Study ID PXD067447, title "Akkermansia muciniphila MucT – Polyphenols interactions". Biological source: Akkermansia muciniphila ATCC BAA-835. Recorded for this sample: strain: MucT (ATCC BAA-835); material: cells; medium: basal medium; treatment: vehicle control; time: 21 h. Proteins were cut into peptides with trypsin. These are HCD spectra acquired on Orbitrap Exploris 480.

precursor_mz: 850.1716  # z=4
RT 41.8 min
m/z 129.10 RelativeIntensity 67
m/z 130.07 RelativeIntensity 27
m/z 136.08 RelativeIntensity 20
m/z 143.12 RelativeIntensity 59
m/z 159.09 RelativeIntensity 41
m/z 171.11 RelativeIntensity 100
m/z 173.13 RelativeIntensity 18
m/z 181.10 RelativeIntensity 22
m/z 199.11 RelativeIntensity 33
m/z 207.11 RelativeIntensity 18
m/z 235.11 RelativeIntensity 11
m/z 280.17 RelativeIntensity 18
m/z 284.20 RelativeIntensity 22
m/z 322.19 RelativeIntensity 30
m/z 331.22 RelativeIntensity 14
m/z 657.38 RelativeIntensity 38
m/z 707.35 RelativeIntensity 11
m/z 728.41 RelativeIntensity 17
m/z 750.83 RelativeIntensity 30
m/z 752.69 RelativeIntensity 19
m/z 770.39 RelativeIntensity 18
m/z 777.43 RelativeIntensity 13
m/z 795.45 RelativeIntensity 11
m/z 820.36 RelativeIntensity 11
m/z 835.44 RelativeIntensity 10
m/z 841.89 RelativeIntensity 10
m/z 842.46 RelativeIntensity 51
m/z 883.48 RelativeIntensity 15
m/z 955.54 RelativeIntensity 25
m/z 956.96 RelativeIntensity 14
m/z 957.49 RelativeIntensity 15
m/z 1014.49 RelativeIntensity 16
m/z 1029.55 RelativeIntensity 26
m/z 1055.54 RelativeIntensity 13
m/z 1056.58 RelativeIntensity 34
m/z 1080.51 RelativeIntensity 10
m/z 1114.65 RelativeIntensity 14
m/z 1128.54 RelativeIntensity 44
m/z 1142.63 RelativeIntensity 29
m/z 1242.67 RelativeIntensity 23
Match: YAPVRNLSQLPMDGGWTYGEVLDKAAAGDFR
Chance of being right: 90%
Chemical formula: C152H229N41O46S
Share of listed intensity explained: 24%
Bonds covered: 7 of 30
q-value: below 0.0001
From protein: Sel1 domain protein repeat-containing protein (Amuc_2163, B2UPU2)
Residues: 35-65
Taxon: Akkermansia muciniphila
Observed mass: 3396.657 Da
Order not fixed by the main ion series: Y1-A2, P3-Q9, P11-D13, G14-D23, A25-D29, F30-R31
Peaks accounted for: Imm-Y at 136.08; Imm-W at 159.09; a2 at 207.11; b2 at 235.11; y2 at 322.19; y7 at 707.35; y21 3+ at 752.69; y8 at 835.44; b8-H2O at 883.48; y18 2+ at 956.96; b9 at 1029.55; b10 at 1142.63